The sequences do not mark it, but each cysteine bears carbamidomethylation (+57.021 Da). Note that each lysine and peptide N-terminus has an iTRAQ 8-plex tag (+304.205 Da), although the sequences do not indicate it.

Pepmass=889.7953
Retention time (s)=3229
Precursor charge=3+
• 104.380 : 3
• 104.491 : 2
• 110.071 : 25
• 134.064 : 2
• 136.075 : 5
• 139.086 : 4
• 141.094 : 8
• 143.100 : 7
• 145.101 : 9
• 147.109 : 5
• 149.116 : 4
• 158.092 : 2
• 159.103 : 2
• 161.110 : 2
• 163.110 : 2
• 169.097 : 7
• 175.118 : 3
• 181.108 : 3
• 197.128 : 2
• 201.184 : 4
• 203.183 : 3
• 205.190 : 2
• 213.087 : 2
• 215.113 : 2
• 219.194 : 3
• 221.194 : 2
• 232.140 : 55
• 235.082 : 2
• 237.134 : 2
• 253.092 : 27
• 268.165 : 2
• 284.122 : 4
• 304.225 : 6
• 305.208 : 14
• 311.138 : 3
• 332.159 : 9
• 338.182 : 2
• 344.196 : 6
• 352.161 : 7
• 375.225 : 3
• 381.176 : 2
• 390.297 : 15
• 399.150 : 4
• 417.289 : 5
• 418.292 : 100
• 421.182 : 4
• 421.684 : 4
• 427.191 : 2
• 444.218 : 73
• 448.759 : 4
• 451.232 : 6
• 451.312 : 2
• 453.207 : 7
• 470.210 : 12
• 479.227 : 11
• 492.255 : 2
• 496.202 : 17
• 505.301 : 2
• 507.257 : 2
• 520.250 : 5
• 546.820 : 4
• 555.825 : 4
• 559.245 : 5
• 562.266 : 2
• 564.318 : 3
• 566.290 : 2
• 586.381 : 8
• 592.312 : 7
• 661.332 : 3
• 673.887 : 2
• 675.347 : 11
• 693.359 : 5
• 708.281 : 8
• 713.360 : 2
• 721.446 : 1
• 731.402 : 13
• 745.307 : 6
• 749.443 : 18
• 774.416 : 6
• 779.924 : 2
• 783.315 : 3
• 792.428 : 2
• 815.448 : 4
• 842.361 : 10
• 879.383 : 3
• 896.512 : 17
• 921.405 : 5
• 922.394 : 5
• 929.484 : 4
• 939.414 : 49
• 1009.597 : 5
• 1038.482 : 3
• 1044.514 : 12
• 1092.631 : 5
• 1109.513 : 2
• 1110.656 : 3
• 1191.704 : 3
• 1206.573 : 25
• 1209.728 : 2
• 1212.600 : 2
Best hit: IPAYFITVHDPAVPPGEDPDGR
Est. probability: 99%
PTMs: only the fixed ones
Share of listed intensity explained: 77%
Bond coverage: 17 of 21
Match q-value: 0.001
Peaks accounted for:
* 175.118 = y1
* 232.140 = y2
* 444.218 = y4
* 559.245 = y5
* 745.307 = y7
* 842.361 = y8
* 421.684 = y8++
* 939.414 = y9
* 470.210 = y9++
* 1038.482 = y10
* 1109.513 = y11
* 1206.573 = y12
* 418.292 = b1
* 586.381 = b3
* 749.443 = b4
* 896.512 = b5
* 1009.597 = b6
* 1110.656 = b7
* 673.887 = b9++
* 731.402 = b10++
* 779.924 = b11++
* 815.448 = b12++
* 158.092 = y1-NH3
* 215.113 = y2-NH3
* 427.191 = y4-NH3
* 921.405 = y9-H2O
* 922.394 = y9-NH3
* 1092.631 = b7-H2O
* 1191.704 = b8-H2O
* 390.297 = a1
* 721.446 = a4
* 169.097 = int. PA
* 197.128 = int. VP
* 213.087 = int. DP
* 237.134 = int. VH
* 253.092 = int. HD
* 268.165 = int. PAV
* 284.122 = int. DPA
* 311.138 = int. YF
* 332.159 = int. PAY
* 338.182 = int. TVH
* 352.161 = int. VHD
* 381.176 = int. PPGE
* 399.150 = int. PGED
* 421.182 = int. HDPA
* 453.207 = int. TVHD
* 479.227 = int. PAYF
* 496.202 = int. PPGED
* 592.312 = int. PAYFI
* 693.359 = int. PAYFIT
* 110.071 = imm. H
* 136.075 = imm. Y
* 305.208 = cleaved tag

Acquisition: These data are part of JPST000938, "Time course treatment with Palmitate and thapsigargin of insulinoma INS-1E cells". Organism of origin: Rattus rattus. Proteins digested, iTRAQ 8-plex labelled, pooled, fractionated by liquid chromatography (fractions each run separately), analysed by LC-MS/MS on LTQ Orbitrap Velos. The sample: material: INS-1E insulinoma cells; strain: INS-1E. Proteins were digested with trypsin. MS2 spectra: HCD, acquired on LTQ Orbitrap Velos.